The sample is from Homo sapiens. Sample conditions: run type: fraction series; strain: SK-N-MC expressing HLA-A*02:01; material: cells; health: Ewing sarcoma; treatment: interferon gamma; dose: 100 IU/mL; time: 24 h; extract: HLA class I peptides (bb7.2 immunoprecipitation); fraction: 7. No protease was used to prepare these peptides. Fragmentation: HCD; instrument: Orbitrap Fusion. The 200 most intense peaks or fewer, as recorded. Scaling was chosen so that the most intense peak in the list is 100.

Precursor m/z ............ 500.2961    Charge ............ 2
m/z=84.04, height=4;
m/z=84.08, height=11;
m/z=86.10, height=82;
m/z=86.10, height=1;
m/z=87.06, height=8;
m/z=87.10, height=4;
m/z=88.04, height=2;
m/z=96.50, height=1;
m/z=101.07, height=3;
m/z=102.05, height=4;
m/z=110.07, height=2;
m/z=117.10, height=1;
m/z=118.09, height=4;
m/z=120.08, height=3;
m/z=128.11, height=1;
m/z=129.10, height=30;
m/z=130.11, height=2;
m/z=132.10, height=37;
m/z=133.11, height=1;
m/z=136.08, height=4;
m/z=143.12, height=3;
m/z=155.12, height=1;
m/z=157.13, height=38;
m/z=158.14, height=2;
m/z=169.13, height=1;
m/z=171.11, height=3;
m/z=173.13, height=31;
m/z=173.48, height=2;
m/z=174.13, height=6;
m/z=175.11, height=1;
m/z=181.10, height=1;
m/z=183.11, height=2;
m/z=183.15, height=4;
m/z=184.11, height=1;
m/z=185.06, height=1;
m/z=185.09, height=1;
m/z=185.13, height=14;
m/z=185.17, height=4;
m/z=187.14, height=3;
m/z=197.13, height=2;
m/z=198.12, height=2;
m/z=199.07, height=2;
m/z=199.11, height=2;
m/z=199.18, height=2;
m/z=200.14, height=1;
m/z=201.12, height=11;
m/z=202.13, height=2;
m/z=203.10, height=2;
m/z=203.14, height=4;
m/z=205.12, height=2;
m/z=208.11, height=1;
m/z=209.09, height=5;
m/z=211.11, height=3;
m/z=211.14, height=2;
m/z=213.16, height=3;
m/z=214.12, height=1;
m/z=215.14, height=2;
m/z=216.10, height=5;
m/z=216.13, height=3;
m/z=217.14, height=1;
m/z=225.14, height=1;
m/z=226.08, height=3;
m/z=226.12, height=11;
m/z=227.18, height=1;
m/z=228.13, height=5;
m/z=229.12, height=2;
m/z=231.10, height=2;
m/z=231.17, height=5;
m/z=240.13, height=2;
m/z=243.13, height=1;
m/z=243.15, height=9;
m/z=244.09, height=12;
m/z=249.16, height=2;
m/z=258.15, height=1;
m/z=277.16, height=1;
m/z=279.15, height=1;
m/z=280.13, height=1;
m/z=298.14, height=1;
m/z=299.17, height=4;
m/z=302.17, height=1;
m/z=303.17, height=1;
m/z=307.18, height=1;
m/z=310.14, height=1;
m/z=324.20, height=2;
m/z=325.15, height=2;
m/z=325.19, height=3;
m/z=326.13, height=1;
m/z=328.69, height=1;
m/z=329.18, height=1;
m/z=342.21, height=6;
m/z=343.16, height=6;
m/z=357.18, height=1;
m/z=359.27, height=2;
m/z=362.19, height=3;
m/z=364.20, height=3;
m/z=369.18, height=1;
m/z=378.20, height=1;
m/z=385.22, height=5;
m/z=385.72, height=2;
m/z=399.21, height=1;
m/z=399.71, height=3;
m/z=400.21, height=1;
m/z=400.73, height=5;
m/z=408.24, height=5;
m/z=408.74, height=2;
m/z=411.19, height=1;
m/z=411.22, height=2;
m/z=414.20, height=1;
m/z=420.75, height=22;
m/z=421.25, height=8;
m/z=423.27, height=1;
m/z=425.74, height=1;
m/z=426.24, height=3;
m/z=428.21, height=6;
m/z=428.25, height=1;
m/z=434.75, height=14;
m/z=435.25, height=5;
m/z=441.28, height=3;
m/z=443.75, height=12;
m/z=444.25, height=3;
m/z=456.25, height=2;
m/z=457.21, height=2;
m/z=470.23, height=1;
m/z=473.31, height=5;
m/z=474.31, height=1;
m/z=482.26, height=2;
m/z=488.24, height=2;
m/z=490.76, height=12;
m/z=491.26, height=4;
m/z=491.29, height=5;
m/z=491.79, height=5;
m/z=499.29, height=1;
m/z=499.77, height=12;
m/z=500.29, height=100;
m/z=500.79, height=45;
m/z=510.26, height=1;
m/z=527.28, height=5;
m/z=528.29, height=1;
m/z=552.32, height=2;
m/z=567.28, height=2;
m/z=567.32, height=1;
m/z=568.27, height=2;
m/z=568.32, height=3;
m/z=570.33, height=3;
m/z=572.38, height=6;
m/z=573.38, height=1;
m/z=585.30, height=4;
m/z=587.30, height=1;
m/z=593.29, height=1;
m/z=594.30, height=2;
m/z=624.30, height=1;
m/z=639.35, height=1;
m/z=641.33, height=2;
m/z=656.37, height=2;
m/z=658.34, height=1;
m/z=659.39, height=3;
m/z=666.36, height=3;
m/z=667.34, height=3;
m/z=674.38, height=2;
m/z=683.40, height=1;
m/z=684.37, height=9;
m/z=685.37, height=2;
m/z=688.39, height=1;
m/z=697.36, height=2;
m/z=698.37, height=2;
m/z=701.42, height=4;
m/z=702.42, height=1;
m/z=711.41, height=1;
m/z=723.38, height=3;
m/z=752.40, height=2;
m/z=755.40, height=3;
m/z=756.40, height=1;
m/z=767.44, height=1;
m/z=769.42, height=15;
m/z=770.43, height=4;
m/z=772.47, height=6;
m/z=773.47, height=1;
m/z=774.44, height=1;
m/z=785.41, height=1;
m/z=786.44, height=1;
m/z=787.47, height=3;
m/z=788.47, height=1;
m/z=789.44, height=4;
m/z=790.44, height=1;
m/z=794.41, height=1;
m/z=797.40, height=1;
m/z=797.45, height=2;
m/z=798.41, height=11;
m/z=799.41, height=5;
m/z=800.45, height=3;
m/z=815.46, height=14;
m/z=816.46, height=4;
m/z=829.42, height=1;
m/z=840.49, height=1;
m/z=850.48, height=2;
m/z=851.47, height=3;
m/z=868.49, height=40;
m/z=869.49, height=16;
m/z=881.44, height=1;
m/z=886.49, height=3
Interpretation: ALNEVNKVI (confidence 99%)
Elemental formula: C44H78N12O14
Monoisotopic mass: 998.5760 Da
Matched intensity: 61%
Bond coverage: 7 of 8
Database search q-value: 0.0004
Measured neutral mass: 998.578 Da
Residues the ladder does not order: A1-L2
Assignments:
84.04: E-H2O immonium
84.08: K-NH3 immonium
86.10: L/I immonium
87.06: N immonium
87.10: L/I immonium 13C
102.05: E immonium
132.10: y1
133.11: y1 13C
157.13: a2
158.14: a2 13C
185.13: b2
200.14: int LN-CO
201.12: int EV-CO
202.13: int EV-CO 13C
211.11: int EV-H2O
213.16: y2-H2O
214.12: int VN
216.10: int NE-CO
226.08: int NE-H2O
228.13: int LN
229.12: int EV
231.17: y2
243.15: int NK
244.09: int NE
299.17: b3
325.15: int NEV-H2O
342.21: int VNK
343.16: int NEV
357.18: int LNE
359.27: y3
385.22: b7²⁺
385.72: b7²⁺ 13C
408.24: y7²⁺
408.74: y7²⁺ 13C
411.19: b4-NH3
425.74: b8-H2O²⁺
426.24: b8-NH3²⁺
428.21: b4
434.75: b8²⁺
435.25: b8²⁺ 13C
441.28: int VNKV
456.25: int LNEV
457.21: int NEVN
473.31: y4
474.31: y4 13C
491.29: precursor-H2O²⁺
491.79: precursor-NH3²⁺
499.29: a5
500.29: precursor²⁺
500.79: precursor²⁺ 13C
510.26: b5-NH3
527.28: b5
528.29: b5 13C
572.38: y5
573.38: y5 13C
624.30: b6-NH3
641.33: b6
701.42: y6
702.42: y6 13C
752.40: b7-NH3
769.42: b7
770.43: b7 13C
797.45: y7-H2O
815.46: y7
816.46: y7 13C
840.49: a8
850.48: b8-H2O
851.47: b8-NH3
868.49: b8
869.49: b8 13C